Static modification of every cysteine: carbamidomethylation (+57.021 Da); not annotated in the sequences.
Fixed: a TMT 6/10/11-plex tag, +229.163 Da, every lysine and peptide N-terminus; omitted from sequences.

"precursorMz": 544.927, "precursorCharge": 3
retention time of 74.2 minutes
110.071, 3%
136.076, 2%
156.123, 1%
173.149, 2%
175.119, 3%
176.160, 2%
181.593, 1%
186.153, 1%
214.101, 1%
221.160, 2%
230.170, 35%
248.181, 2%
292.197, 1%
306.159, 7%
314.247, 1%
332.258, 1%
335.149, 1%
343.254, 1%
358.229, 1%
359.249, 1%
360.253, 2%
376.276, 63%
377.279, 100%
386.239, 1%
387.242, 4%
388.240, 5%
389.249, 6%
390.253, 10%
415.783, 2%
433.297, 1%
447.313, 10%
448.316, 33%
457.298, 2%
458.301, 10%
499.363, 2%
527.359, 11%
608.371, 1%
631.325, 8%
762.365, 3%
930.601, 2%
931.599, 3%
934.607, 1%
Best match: TANDMIHAEN(deam)MR
Confidence: less likely
Precursor neutral mass: 1631.759 Da
Explained peaks: 110.071 (imm. H) | 175.119 (y_1) | 230.170 (tag ion) | 306.159 (y_2) | 631.325 (b_4) | 762.365 (b_5)

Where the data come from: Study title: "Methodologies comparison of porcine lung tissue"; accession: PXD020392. The sample was prepared from Sus scrofa domesticus. Protein digestion was performed with trypsin. How were the spectra acquired? On Orbitrap Fusion Lumos, using HCD.